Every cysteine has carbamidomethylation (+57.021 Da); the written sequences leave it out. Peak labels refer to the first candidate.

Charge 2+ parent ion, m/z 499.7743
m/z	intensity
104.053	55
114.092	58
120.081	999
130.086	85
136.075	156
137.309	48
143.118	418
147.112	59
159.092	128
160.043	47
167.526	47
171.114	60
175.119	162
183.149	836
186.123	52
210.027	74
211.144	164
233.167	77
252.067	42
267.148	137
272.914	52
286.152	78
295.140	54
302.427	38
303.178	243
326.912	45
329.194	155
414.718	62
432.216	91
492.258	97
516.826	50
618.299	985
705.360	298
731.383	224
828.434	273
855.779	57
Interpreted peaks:
y1+ +R: 175.119
y2+ +Q: 303.178
y3+ +E: 432.216
y4+ +W: 618.299
y5+ +I: 731.383
y6+ +P: 828.434
y6++: 414.718
b2+ +GL: 171.114
y2-NH3+: 286.152
a2+: 143.118
int. LP-CO: 183.149
int. LP: 211.144
W immonium: 159.092
Match: GLPIWEQR
P(correct): 99%
Competing matches: none found
Modifications: none; Mass error: -0.5 ppm; Cleavages seen: 6 of 7; Observed mass: 997.534 Da; Residues whose order the peaks leave open: G1-L2

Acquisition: Cleavage enzyme: trypsin. Acquisition instrument: Orbitrap Fusion. Processing: isotope clusters collapsed and converted to charge 1; other peaks left as measured.